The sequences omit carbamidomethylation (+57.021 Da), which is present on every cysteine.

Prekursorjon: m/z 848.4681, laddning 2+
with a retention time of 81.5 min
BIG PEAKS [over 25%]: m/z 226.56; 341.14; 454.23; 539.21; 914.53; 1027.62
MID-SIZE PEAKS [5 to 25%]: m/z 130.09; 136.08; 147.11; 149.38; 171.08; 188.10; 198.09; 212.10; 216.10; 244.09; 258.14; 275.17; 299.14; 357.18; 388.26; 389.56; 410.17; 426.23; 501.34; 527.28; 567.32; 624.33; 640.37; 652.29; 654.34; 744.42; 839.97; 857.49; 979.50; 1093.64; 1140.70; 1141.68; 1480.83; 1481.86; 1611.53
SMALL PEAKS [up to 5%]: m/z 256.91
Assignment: QSPNELIGINELLQK - 99%
Mods: none; Elemental formula: C74H126N20O25; Calculated mass: 1694.9203 Da; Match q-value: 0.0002; Measured neutral mass: 1694.922 Da
Assignments: 147.11: y1 +K; 275.17: y2 +Q; 388.26: y3 +L; 501.34: y4 +L; 744.42: y6 +NE; 857.49: y7 +I; 914.53: y8 +G; 1027.62: y9 +I; 1140.70: y10 +L; 1480.83: y13 +PNE; 216.10: b2 +QS; 130.09: y1-NH3; 258.14: y2-NH3; 198.09: b2-H2O; 410.17: b4-NH3; 539.21: b5-NH3; 652.29: b6-NH3; 188.10: a2; 839.97: precursor-NH3++; 212.10: int(PN); 341.14: int(PNE); 357.18: int(NEL); 454.23: int(PNEL); 567.32: int(PNELI); 624.33: int(PNELIG)

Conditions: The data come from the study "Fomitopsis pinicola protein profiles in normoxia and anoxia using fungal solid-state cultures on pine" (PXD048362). The material is from Fomitopsis pinicola. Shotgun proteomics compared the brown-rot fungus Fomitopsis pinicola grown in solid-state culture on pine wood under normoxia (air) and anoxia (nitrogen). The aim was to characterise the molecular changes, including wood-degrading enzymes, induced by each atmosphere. Proteins were subjected to digestion with trypsin. The peptides were measured on Orbitrap Exploris 480.